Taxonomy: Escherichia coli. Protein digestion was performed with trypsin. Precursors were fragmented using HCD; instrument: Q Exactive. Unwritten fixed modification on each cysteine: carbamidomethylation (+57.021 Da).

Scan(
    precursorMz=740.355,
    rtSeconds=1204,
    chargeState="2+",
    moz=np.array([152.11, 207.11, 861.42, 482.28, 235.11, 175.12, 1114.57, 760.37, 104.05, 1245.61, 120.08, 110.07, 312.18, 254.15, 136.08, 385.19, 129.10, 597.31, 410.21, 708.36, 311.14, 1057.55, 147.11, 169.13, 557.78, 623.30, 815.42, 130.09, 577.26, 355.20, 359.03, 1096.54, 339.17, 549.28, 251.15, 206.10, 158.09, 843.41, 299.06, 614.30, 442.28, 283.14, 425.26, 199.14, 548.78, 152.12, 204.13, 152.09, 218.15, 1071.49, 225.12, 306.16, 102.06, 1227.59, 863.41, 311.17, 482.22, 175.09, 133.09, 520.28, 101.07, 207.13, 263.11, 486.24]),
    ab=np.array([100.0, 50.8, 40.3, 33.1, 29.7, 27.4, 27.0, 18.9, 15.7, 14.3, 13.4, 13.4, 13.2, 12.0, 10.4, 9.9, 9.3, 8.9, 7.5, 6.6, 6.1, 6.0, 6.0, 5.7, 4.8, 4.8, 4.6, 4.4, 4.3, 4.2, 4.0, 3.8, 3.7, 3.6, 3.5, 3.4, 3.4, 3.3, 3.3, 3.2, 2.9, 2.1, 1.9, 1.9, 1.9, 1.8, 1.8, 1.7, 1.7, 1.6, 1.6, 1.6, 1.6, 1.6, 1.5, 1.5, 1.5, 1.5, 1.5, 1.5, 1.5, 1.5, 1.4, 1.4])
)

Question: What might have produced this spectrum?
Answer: SFMGK(cr)TYDGIHR
How sure: 0.99

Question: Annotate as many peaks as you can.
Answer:
* 104.05 = immonium M
* 110.07 = immonium H
* 120.08 = immonium F
* 136.08 = immonium Y
* 158.09 = y1-NH3
* 175.12 = y1
* 207.11 = a2
* 235.11 = b2
* 251.15 = internal IH
* 254.15 = internal GK(cr)
* 312.18 = y2
* 355.20 = internal GK(cr)T
* 385.19 = internal MGK(cr)
* 425.26 = y3
* 482.28 = y4
* 486.24 = internal MGK(cr)T
* 520.28 = y8-H2O 2+
* 548.78 = y9-H2O 2+
* 549.28 = y9-NH3 2+
* 557.78 = y9 2+
* 597.31 = y5
* 614.30 = y10-H2O 2+
* 623.30 = y10 2+
* 760.37 = y6
* 843.41 = y7-H2O
* 861.42 = y7
* 1057.55 = y8
* 1096.54 = y9-H2O
* 1114.57 = y9
* 1227.59 = y10-H2O
* 1245.61 = y10

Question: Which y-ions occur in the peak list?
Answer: y1, y2, y3, y4, y5, y6, y7, y8, y9 and y10.